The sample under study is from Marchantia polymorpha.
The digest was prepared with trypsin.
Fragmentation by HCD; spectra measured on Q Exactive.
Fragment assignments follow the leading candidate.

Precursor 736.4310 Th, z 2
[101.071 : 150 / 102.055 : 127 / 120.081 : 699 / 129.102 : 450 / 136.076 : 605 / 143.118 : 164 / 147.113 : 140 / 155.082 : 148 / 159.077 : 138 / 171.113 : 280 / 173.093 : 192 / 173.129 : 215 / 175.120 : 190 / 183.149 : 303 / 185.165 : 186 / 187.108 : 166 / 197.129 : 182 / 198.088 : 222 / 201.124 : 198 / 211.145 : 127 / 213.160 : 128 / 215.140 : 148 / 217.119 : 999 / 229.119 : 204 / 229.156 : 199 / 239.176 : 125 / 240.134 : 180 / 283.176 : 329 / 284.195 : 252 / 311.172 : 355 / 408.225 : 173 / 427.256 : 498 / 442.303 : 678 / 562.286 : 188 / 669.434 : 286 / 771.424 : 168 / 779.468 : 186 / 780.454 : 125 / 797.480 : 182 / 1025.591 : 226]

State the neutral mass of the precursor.
With 1.00728 as the proton mass, (m/z − 1.00728) × 2 = 1470.847 Da.

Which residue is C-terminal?
K = lysine.

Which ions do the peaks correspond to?
y1 +K (147.113), y4 +PVV (442.303), y7 +GAV (669.434), y8 +Q (797.480), y10 +DI (1025.591), b2 +IG (171.113), b3 +L (284.195), b5 +YD (562.286), y1-H2O (129.102), y2-NH3 (229.156), y8-NH3 (780.454), a2 (143.118), immonium Q (101.071), immonium Y (136.076)

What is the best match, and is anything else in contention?
IGLYDIQGAVPVVK
Assignment confidence: very high, 99%

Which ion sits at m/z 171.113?
m/z 171.113, ion b2, the first 2 residues (IG), charge 1+.